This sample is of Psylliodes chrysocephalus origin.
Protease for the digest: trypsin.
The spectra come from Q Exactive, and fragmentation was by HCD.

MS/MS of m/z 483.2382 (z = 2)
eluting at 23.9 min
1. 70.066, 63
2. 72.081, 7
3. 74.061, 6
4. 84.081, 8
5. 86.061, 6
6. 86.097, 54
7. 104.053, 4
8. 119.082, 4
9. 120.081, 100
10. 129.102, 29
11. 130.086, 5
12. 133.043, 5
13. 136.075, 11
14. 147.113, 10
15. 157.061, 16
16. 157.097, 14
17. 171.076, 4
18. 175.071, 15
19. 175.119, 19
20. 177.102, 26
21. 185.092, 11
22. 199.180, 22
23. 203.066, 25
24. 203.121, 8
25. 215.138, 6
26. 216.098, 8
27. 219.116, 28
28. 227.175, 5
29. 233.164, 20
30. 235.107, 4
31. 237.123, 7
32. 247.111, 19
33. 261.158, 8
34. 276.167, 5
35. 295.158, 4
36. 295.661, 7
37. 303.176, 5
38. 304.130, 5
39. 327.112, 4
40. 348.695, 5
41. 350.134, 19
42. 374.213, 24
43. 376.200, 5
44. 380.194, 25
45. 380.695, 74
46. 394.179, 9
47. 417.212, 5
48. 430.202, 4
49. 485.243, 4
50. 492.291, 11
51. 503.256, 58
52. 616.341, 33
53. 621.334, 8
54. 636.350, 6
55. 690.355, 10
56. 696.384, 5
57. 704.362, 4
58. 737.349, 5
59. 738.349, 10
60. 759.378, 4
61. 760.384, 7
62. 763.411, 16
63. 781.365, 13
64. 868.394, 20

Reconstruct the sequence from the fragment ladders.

The 2+ precursor at m/z 483.2382 corresponds to a neutral mass of 964.462 Da.

The y series goes from the C-terminus, and its starting value is water plus a proton (19.018):
y1 175.119: +156.101 = R
y2 303.176: +128.057 = Q
y3 374.213: +71.037 = A
y4 503.256: +129.043 = E
y5 616.341: +113.085 = L/I
y6 763.411: +147.070 = F
Last y -> MH+ (whole peptide): 202.06 = a gap (could be A + M, or D + S, in either order)

From a start of one proton (1.007), the b ions read from the N-terminal end:
b2 203.066: +202.059 = a gap (could be A + M, or D + S, in either order)
b3 350.134: +147.068 = F

These steps get as far as (202.059 Da)FLEAQR, leaving the gaps open. Read L as L or I.

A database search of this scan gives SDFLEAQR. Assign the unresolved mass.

202.059 = SD (calculated 202.059)
The whole peptide comes to 964.461 Da, against 964.462 measured.

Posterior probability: 0.99
Peaks accounted for: 175.12: y1 | 303.18: y2 | 374.21: y3 | 503.26: y4 | 616.34: y5 | 763.41: y6 | 203.07: b2 | 350.13: b3 | 485.24: y4-H2O | 175.07: a2 | 86.10: imm(L/I) | 120.08: imm(F)